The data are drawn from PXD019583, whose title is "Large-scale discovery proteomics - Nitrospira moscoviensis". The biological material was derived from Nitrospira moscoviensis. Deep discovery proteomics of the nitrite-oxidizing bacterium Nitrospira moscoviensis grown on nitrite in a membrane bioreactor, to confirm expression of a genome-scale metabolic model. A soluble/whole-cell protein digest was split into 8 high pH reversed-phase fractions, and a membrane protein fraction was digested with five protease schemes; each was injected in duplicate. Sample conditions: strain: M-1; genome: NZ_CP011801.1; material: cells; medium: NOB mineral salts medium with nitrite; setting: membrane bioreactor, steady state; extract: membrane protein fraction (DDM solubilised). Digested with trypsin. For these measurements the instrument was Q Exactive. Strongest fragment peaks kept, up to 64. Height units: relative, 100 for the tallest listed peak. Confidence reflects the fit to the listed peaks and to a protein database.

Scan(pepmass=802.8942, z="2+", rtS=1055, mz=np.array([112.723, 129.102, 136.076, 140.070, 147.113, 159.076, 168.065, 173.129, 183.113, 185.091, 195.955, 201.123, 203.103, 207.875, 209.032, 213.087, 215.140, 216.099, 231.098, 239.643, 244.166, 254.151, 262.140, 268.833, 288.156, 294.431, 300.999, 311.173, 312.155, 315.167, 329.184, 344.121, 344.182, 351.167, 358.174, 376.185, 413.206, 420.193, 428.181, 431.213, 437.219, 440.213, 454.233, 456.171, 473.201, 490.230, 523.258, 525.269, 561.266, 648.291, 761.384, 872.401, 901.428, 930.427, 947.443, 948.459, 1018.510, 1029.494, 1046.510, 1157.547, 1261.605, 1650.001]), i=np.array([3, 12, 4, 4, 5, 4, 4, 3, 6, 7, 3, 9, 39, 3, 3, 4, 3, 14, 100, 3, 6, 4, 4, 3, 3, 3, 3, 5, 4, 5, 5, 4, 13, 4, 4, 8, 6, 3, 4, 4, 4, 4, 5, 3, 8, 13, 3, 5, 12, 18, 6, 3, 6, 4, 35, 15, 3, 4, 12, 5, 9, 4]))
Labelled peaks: y1 147.113, y2 262.140, y3 376.185, y4 490.230, y5 561.266, y6 648.291, y7 761.384, y9 947.443, y10 1046.510, y12 1261.605, b2 231.098, b3 344.182, b4 431.213, y1-H2O 129.102, y3-H2O 358.174, y4-NH3 473.201, y8-H2O 872.401, y9-NH3 930.427, y10-NH3 1029.494, y11-NH3 1157.547, b2-H2O 213.087, b4-H2O 413.206, a2 203.103, int. SA 159.076, int. IS-CO 173.129, int. IS-H2O 183.113, int. IS 201.123, int. SQ 216.099, int. ISQ-H2O 311.173, int. SQV 315.167, int. ISQ 329.184, int. NND 344.121
Ranking:
1) TEISQVGT(+27.99)ISANNDK (prob. 90%)
Modified residues: formylation on T8
Monoisotopic mass: 1603.7689 Da
Intensity explained: 75%
Backbone bonds with an ion: 12 of 14
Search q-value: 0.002
From protein: Chaperonin GroEL (groEL, A0A0K2G9S5)
Position in protein: 141-155
Measured neutral mass: 1603.774 Da
Residues whose order the peaks leave open: T1-E2, G7-T8